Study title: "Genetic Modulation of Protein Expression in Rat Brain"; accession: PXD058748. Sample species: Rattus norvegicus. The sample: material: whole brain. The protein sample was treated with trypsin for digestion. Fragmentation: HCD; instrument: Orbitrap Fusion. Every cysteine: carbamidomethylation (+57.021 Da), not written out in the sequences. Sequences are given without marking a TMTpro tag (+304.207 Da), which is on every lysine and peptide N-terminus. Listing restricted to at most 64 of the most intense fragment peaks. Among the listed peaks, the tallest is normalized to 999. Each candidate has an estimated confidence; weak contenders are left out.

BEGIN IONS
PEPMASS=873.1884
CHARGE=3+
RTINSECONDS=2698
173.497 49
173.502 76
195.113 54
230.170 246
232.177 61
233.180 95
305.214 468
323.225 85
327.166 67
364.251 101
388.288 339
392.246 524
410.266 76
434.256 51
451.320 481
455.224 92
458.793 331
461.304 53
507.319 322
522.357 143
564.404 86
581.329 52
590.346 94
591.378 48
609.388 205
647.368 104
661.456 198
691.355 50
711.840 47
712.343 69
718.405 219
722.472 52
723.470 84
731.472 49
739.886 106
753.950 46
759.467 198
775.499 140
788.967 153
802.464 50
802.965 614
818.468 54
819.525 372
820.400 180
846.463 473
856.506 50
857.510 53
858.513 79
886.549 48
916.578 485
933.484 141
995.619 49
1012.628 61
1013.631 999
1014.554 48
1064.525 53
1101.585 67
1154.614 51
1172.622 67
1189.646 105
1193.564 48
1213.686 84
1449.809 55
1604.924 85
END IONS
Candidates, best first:
  SPTGAQPASAKPPPLSAK (prob. 99%)
Chemical formula: C99[13C]21H200N24[15N]6O33 | Precursor mass error: +0.5 ppm | Intensity explained: 71% | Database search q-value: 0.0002 | Measured neutral mass: 2616.543 Da | Residues whose order the peaks leave open: P2-T3, P7-A8
Ion assignments: 195.113: internal-PP, 305.214: cleaved tag, 327.166: internal-PTGA, 364.251: a1, 392.246: b1, 410.266: y5++, 451.320: y1, 455.224: internal-PTGAQ, 458.793: y6++, 461.304: a2, 507.319: y7++, 522.357: y2, 590.346: b3, 591.378: y3-H2O, 609.388: y3, 647.368: b4, 718.405: b5, 722.472: y4, 723.470: y8++, 759.467: internal-PASAK, 802.965: b11++, 818.468: a6, 819.525: y5, 846.463: b6, 886.549: y12++, 916.578: y6, 995.619: y7-H2O, 1013.631: y7, 1014.554: b8, 1101.585: b9, 1154.614: b10-H2O, 1172.622: b10, 1604.924: b11